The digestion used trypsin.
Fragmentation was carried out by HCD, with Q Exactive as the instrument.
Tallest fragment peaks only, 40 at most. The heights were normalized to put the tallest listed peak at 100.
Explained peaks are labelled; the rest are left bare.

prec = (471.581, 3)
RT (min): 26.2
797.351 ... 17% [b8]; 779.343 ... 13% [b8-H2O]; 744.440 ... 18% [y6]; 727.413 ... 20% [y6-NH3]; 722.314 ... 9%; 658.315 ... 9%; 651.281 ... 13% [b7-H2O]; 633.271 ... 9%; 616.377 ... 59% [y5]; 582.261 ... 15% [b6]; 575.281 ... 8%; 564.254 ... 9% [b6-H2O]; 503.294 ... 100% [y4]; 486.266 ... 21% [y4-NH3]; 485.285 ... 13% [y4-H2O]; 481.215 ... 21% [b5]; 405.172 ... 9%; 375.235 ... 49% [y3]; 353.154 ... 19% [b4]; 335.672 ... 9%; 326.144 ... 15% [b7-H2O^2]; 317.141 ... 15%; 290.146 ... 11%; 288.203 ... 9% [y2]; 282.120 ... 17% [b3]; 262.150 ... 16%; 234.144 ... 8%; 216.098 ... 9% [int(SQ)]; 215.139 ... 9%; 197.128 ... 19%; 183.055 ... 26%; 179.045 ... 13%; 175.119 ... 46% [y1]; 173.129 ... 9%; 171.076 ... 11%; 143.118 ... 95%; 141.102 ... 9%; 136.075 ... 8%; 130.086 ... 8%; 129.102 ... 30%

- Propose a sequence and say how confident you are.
  GSHAQTSQIQSIR, probability 0.99

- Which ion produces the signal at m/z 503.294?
  It is y4 at m/z 503.294: the last 4 residues (QSIR), charge 1+.